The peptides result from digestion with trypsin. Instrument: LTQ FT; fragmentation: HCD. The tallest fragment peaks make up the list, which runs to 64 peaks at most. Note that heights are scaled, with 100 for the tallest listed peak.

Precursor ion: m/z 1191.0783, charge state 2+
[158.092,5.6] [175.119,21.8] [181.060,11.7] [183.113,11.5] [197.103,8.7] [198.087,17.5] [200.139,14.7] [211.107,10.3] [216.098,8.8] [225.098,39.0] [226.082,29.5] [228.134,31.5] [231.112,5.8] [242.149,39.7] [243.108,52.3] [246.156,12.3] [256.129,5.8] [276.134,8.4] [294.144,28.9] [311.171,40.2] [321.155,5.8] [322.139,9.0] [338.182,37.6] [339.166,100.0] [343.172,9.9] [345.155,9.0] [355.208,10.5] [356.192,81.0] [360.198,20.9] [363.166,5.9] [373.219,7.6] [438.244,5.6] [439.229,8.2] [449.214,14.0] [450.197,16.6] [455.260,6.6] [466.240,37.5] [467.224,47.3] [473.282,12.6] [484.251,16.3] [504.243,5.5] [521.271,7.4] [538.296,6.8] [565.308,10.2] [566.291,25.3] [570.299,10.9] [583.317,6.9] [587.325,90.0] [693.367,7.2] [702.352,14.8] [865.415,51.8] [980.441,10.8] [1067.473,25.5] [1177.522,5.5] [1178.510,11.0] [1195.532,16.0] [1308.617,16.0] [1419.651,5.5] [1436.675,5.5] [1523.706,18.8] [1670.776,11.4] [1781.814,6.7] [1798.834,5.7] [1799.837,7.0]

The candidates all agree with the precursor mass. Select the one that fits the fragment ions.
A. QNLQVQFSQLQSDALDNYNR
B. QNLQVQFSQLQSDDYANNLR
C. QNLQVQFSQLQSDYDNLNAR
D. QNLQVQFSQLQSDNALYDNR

C, namely QNLQVQFSQLQSDYDNLNAR.

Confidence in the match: 99%
Peak labels: 175.119 = y1, 246.156 = y2, 360.198 = y3, 473.282 = y4, 587.325 = y5, 702.352 = y6, 865.415 = y7, 980.441 = y8, 1067.473 = y9, 1195.532 = y10, 1308.617 = y11, 1436.675 = y12, 1523.706 = y13, 1670.776 = y14, 1798.834 = y15, 243.108 = b2, 356.192 = b3, 484.251 = b4, 583.317 = b5, 158.092 = y1-NH3, 343.172 = y3-NH3, 570.299 = y5-NH3, 1177.522 = y10-H2O, 1178.510 = y10-NH3, 1419.651 = y12-NH3, 1781.814 = y15-NH3, 225.098 = b2-H2O, 226.082 = b2-NH3, 338.182 = b3-H2O, 339.166 = b3-NH3, 466.240 = b4-H2O, 467.224 = b4-NH3, 565.308 = b5-H2O, 566.291 = b5-NH3, 693.367 = b6-H2O, 198.087 = int. SQ-H2O, 200.139 = int. NL-CO, 216.098 = int. SQ, 228.134 = int. NL, 242.149 = int. LQ, 276.134 = int. QF, 345.155 = int. QFS-H2O, 363.166 = int. QFS, 455.260 = int. NLQV, 1799.837 = y15+i